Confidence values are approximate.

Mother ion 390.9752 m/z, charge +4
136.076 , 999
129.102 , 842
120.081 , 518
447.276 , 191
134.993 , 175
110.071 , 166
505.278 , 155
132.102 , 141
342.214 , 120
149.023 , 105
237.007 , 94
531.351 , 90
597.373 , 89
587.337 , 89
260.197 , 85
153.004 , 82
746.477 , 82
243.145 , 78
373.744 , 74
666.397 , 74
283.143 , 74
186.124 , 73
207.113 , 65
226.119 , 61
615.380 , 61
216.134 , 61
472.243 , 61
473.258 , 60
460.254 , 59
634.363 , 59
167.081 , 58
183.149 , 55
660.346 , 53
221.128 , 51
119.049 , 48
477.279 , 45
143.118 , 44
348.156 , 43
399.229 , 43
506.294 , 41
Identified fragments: 132.10 = y1; 260.20 = y2; 531.35 = y5; 746.48 = y7; 373.74 = y7++; 447.28 = y8++; 243.15 = b2; 342.21 = b3; 505.28 = b4; 226.12 = b2-NH3; 477.28 = a4; 186.12 = internal-KG; 216.13 = internal-SK; 120.08 = imm. F; 136.08 = imm. Y
Best match: NKVYYFSKGTLKI
Confidence: confident, 99%
Formula: C75H117N17O19
Intensity explained: 52%
Bond coverage: 8 of 12

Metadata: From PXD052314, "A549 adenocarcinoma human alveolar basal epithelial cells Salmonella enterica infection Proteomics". The study covers Escherichia coli and Homo sapiens. Sample details: strain: A549; material: cells. Proteolytic digestion was not part of the sample preparation. Setup: Orbitrap Exploris 480, HCD.